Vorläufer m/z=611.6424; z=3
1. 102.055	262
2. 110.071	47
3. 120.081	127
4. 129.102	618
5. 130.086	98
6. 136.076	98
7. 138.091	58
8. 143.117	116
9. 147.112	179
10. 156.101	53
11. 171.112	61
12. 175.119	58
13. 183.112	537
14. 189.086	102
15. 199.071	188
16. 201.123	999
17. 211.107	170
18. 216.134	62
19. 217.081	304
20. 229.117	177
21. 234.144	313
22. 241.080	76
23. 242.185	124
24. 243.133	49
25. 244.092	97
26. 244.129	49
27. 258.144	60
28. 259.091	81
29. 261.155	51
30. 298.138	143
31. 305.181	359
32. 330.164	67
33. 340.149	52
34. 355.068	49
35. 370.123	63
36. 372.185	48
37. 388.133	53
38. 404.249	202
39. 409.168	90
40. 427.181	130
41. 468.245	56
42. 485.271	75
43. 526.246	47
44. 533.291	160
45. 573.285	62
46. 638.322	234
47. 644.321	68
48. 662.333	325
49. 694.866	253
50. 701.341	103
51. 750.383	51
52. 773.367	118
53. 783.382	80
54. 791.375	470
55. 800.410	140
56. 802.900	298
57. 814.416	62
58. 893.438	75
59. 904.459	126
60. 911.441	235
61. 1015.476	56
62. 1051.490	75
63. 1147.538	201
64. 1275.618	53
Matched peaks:
y1 +K	147.112
y2 +S	234.144
y3 +A	305.181
y4 +V	404.249
y5 +E	533.291
y6 +E	662.333
y7 +E	791.375
y8 +I	904.459
y10 +DQ	1147.538
y11++ +K	638.322
y12++ +L	694.866
y14++ +SE	802.900
b2 +EV	229.117
y1-H2O	129.102
y1-NH3	130.086
y2-H2O	216.134
y5-H2O++	258.144
y6-H2O	644.321
y7-H2O	773.367
y13-H2O++	750.383
b2-H2O	211.107
b3-H2O	298.138
b4-H2O	427.181
b7-H2O	783.382
b8-H2O	911.441
a1	102.055
a2	201.123
int(VA-CO)	143.117
int(VA)	171.112
int(SE-CO)	189.086
int(SE-H2O)	199.071
int(SE)	217.081
int(EE-H2O)	241.080
int(LK)	242.185
int(EL)	243.133
int(DQ)	244.092
int(KD)	244.129
int(EE)	259.091
int(SEL)	330.164
int(EEE-H2O)	370.123
int(KDQ)	372.185
int(EEE)	388.133
int(LKDQ)	485.271
Candidate: EVSELKDQIEEEVASK, confident, 99%
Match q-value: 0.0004
Species: Dictyostelium discoideum

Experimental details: The study covers Dictyostelium discoideum and Salmonella enterica subsp. enterica serovar Typhimurium str. 14028S. Sample conditions: fraction: gel slice 3. Cleaved with trypsin. Tandem mass spectra were obtained on Q Exactive by means of HCD fragmentation.